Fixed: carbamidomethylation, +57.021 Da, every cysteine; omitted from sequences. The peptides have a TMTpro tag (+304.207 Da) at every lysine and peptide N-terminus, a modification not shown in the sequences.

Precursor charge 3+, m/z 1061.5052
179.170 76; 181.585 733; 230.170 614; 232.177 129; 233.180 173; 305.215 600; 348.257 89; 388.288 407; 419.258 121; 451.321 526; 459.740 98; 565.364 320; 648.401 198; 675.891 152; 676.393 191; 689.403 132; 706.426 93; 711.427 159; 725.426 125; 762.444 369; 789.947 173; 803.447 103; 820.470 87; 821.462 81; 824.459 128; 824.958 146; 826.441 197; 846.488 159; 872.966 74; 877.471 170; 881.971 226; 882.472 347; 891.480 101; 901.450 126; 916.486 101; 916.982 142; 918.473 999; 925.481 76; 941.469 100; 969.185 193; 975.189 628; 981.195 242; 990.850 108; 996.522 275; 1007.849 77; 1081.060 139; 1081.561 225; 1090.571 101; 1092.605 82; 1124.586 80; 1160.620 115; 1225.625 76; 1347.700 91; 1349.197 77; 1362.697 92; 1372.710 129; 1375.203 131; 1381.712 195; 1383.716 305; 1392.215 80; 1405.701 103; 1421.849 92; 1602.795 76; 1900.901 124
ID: NNRNDKVES[Phospho]DST[Phospho]IDNM[Oxidation]NK - 65%; or NNRNDKVES[Phospho]DS[Phospho]TIDNM[Oxidation]NK - 30%
Assigned peaks (top candidate): y1 = 451.321, y2 = 565.364, y4 = 826.441, y5 = 941.469, b1 = 419.258, b3 = 689.403, b4 = 803.447, b5 = 918.473, b5^2 = 459.740, b6^2 = 675.891, b7^2 = 725.426, b8^2 = 789.947, y3-64 = 648.401, y4-64 = 762.444, y5-64 = 877.471, b5-17 = 901.450, b9-98^2 = 824.459, b10-98^2 = 881.971, b11-98^2 = 925.481, whole tag = 305.215, b6^2+i = 676.393, b9-98^2+i = 824.958, b10-98^2+i = 882.472

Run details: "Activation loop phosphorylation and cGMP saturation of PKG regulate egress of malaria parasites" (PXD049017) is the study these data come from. Species of origin: Plasmodium falciparum 3D7. The study examines how stimulation loop phosphorylation (T695) and cGMP binding regulate the Plasmodium falciparum cGMP-dependent protein kinase PKG during egress. Schizonts from a PKG-GFP control line and rapamycin-treated T695A and T695E mutant lines were synchronised with compound 2, released for 15 minutes, and profiled by TMTpro 18-plex phosphoproteomics. All conditions are mixed in each run. The sample: strain: 3D7; material: schizonts; treatment: compound 2 for 2 h then washout for 15 min; extract: phosphopeptides (SMOAC TiO2 and Fe-NTA), high pH reversed-phase fraction; tmt mix: PKG-GFP control, pkg T695A and pkg T695E lines (rapamycin treated), 3 biological x 2 technical replicates; fraction: 4. Proteins were digested with trypsin. Data were collected with HCD fragmentation on Orbitrap Eclipse.